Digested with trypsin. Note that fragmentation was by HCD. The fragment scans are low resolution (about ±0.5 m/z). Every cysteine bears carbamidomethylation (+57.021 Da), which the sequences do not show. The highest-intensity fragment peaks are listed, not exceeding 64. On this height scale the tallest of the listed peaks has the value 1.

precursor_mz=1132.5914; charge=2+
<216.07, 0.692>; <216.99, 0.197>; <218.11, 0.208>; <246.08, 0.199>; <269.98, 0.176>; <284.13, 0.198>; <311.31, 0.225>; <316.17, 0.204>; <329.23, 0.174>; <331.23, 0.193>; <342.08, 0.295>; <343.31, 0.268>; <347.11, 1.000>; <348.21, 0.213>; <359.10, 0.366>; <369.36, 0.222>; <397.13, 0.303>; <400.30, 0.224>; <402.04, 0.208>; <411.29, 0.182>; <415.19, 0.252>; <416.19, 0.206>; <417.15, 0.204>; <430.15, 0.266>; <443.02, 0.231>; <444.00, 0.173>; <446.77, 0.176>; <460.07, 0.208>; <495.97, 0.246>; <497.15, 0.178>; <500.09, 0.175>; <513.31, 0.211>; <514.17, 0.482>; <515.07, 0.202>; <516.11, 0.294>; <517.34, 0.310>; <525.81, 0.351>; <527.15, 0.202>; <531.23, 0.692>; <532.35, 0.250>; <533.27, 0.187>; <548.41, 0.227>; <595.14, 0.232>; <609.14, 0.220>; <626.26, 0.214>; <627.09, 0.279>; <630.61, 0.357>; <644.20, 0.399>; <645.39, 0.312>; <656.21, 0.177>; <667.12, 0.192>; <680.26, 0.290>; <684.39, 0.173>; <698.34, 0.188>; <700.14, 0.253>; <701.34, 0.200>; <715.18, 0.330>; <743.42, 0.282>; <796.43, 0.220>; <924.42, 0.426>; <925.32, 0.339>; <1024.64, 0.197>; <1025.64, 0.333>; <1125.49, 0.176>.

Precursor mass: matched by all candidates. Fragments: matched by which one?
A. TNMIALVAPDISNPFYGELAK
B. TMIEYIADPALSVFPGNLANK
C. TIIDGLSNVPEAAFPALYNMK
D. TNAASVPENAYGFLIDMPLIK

Chosen: A (TNMIALVAPDISNPFYGELAK).

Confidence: 0.99
Fragment ions:
218.11 → y2
331.23 → y3
517.34 → y5
680.26 → y6
924.42 → y8
1125.49 → y10
216.07 → b2
347.11 → b3
531.23 → b5
644.20 → b6
743.42 → b7
513.31 → b5-18
514.17 → b5-17
626.26 → b6-18
796.43 → b8-18
460.07 → b4 or y4
515.07 → b5-17 isotope
532.35 → b5 isotope